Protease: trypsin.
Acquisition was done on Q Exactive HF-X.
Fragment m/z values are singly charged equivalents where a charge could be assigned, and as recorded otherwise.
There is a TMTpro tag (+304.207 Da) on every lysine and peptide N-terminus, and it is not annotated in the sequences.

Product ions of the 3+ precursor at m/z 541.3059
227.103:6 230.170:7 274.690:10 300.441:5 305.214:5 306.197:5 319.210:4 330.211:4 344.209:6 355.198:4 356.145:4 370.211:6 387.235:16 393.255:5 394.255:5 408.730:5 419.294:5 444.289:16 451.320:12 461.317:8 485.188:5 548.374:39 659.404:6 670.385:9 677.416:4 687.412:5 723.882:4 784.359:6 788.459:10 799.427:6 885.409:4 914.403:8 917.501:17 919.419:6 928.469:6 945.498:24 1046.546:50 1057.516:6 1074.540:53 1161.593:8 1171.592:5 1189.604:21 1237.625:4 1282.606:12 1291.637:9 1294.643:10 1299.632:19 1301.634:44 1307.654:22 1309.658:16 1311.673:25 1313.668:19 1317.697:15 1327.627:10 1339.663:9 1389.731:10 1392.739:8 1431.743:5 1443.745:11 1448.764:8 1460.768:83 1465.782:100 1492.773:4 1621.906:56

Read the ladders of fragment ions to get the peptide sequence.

The precursor sits at m/z 541.3059 with charge 3+, so the neutral mass is 1620.896 Da.

y ions, from the C-terminus, starting at water plus a proton (19.018):
y1 451.320: +432.302 = K(+304.21)
y2 548.374: +97.054 = P
y3 677.416: +129.042 = E
y 1161.593: +484.177 = a gap that this step does not resolve
What is left from the last y ion to MH+: 460.31 = R with the terminal +304.21

b series (read from the N-terminus; start 1.007, a proton):
b1 461.317: +460.310 = R with the terminal +304.21
b3 687.412: +226.095 = maybe E + P; order not shown
b5 945.498: +258.086 = perhaps E + E
b6 1074.540: +129.042 = E
b7 1171.592: +97.052 = P
MH+ minus water minus the last b ion: 432.30 = K(+304.21)

Combined: R{226.095}{258.086}EPK. These steps give only the mass of each gap.

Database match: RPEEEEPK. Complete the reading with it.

- PE: calculated 226.095, observed 226.095
- EE: calculated 258.085, observed 258.086
The whole peptide comes to 1620.897 Da, against 1620.896 measured.

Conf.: near certain
Fragment ions:
1621.906: prec
1074.540: b6
1046.546: a6
548.374: y2
945.498: b5
917.501: a5
451.320: y1
274.690: y2^2+
670.385: b3-NH3
1161.593: y7
461.317: b1
344.209: b3^2+
799.427: b4-NH3
928.469: b5-NH3
659.404: y3-H2O
1057.516: b6-NH3
1171.592: b7
305.214: whole tag
408.730: b4^2+
687.412: b3
485.188: int. PEEE
356.145: int. PEE
677.416: y3